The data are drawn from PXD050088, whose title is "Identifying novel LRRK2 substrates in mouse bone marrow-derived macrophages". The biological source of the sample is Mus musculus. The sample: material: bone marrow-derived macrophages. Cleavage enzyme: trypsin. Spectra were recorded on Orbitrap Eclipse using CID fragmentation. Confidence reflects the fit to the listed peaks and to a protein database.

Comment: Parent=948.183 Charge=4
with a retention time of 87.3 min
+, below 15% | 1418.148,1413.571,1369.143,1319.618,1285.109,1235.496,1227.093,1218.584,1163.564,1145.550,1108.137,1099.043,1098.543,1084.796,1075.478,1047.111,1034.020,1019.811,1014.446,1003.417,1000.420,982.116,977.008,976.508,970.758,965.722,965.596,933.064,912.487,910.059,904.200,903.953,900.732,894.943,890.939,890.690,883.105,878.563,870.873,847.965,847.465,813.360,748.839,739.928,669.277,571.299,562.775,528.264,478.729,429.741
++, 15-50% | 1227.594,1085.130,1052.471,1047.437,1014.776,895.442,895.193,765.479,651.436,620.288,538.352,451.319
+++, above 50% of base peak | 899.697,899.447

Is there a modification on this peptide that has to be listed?
Yes. What should be reported: a TMTpro tag on the N-terminus, phosphorylation on S4, phosphorylation on S7, carbamidomethylation on C18 and a TMTpro tag on K26.

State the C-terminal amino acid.
Lysine, i.e. K.

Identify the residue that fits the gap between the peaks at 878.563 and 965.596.
The distance between the peaks is 87.033, which fits the residue mass of serine (S), 87.032.

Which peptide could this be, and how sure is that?
1. [+304.2071]-NVRS[+79.9663]DVS[+79.9663]DQEEDEESERC[+57.0215]PVSINLSK[+304.2071] | firm

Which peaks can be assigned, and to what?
[(538.352, "y2"), (765.479, "y4"), (451.319, "y1"), (620.288, "b8-H3PO4++"), (651.436, "y3"), (1227.594, "y18++ iso1"), (977.008, "y14++ iso1"), (965.596, "y6"), (1218.584, "y18-NH3++"), (870.873, "b12-H3PO4++"), (976.508, "y14++"), (528.264, "b6++"), (1084.796, "b24+++"), (1099.043, "y16++ iso1"), (478.729, "b5++"), (847.965, "y12++ iso1"), (429.741, "b5-H3PO4++"), (1227.093, "y18++"), (669.277, "b8++"), (562.775, "b7-H3PO4++"), (878.563, "y5"), (847.465, "y12++"), (1034.020, "y15++"), (813.360, "b11-H3PO4++"), (1098.543, "y16++"), (748.839, "b10-H3PO4++")]

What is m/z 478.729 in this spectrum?
The peak at m/z 478.729 is assigned to b5++, which represents the first 5 residues (NVRSD), charge 2+.

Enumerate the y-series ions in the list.
y1, y2, y3, y4, y5, y6, y12, y14, y15, y16 and y18.

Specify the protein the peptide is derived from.
Pericentriolar material 1 protein (Pcm1, Q9R0L6), residues 1763 to 1788.

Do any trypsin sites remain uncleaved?
Yes, 2: after R3 and R17.